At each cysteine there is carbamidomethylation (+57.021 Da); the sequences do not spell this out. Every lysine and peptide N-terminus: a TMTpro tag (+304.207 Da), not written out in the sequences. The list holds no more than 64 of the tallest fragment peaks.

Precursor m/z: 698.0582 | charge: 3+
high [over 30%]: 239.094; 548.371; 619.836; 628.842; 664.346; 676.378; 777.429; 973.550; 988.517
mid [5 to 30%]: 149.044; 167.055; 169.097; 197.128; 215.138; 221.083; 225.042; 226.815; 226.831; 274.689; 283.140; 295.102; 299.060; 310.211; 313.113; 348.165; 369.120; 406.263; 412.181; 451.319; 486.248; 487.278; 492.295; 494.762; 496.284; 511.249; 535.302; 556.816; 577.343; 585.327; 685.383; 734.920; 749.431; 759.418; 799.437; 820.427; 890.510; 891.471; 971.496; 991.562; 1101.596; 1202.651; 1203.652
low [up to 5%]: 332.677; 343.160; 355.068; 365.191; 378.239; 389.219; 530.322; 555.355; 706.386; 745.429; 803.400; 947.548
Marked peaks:
ion	m/z
internal-PA	169.097
internal-LT-H2O	197.128
internal-LT	215.138
internal-PAN	283.140
internal-NEV	343.160
y2-NH3	348.165
y2	365.191
b1	406.263
internal-PANE	412.181
y8-NH3++	486.248
y8++	494.762
internal-PANEV	511.249
b2	535.302
y4	577.343
b3	664.346
y5	706.386
a4	749.431
b4-H2O	759.418
b4	777.429
y6-NH3	803.400
y6	820.427
b5	890.510
y7	891.471
y8-NH3	971.496
b6-H2O	973.550
y8	988.517
b6	991.562
y9	1101.596
y10	1202.651
y10 iso1	1203.652
ID: TEELLTLPANEVLW[+3.9949]R
Estimated confidence: very likely
Mods: oxidation to kynurenine on W14 | Chemical formula: C88[13C]7H155N21[15N]2O29 | Calculated monoisotopic mass: 2091.1537 Da | Backbone bonds with an ion: 12 of 14 | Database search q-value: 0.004 | Residues whose order the peaks leave open: V12-L13, W14-R15

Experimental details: For digestion, trypsin was used. Instrument = Orbitrap Fusion Lumos.